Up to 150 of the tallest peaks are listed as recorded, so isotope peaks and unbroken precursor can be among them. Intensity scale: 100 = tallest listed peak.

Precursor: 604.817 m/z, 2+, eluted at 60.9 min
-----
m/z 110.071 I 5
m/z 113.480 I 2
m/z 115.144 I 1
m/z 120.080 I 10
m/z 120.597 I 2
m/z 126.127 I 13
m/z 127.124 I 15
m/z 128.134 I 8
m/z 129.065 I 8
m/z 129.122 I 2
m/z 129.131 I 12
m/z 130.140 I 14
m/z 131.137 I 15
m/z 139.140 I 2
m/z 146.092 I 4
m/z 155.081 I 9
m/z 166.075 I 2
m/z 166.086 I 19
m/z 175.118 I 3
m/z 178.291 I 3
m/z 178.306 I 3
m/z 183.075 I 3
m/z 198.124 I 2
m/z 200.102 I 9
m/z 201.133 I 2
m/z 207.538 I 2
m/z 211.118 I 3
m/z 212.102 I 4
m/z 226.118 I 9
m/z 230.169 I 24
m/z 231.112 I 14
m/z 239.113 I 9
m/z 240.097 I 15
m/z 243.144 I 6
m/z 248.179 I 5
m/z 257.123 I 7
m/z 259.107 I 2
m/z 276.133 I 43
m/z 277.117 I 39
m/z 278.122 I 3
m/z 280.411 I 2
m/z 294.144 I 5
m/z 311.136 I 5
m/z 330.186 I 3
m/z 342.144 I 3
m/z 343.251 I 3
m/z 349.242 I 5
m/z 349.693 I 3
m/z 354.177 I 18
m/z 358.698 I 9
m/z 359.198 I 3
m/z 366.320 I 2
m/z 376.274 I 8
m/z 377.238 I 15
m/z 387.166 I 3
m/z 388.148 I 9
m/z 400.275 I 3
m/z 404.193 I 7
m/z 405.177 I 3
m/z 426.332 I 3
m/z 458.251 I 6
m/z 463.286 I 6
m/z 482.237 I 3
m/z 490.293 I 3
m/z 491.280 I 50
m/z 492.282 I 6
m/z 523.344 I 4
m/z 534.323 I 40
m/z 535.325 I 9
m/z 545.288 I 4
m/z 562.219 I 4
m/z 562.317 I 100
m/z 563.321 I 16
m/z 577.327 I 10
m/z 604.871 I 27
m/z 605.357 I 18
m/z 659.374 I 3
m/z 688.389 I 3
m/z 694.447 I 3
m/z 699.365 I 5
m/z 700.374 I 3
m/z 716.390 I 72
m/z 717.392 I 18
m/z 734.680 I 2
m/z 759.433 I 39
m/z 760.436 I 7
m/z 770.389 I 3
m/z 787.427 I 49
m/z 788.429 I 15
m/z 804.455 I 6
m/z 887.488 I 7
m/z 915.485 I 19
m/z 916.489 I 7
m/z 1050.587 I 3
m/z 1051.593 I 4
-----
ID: (tmt)-FNAPGAQQF
Reliability: secure
PTMs: a TMT 6/10/11-plex tag on the N-terminus
Formula: C53[13C]4H82N13[15N]O15
Bond coverage: 8 of 8
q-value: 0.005
Matched peaks: 562.317 b3, 716.390 b5, 491.280 b2, 787.427 b6, 276.133 y2-H2O, 534.323 a3, 277.117 y2-NH3, 759.433 a6, 230.169 tag ion, 166.086 y1, 915.485 b7, 354.177 PGAQ internal, 717.392 b5 13C, 563.321 b3 13C, 131.137 reporter, 127.124 reporter, 788.429 b6 13C, 377.238 b1, 130.140 reporter, 126.127 reporter, 129.131 reporter, 120.080 immonium F, 226.118 APG internal, 155.081 PG internal, 200.102 AQ internal, 535.325 a3 13C, 128.134 reporter, 129.065 GA internal, 404.193 y3-H2O, 760.436 a6 13C, 887.488 a7, 257.123 QQ internal, 916.489 b7 13C, 492.282 b2 13C, 463.286 a2, 349.242 a1, 294.144 y2, 699.365 b5-NH3, 545.288 b3-NH3, 278.122 y2-NH3 13C, 659.374 b4, 700.374 b5-NH3 13C, 482.237 PGAQQ internal, 405.177 y3-NH3

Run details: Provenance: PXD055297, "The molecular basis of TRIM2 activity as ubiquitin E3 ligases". Species in the dataset: Homo sapiens and Mus musculus. Sample details: method: TMT isobaric labelling, high pH reversed-phase fractionation, nanoLC-MS/MS DDA; fraction: fraction 11. The digesting enzyme was trypsin. Spectra were acquired by HCD fragmentation.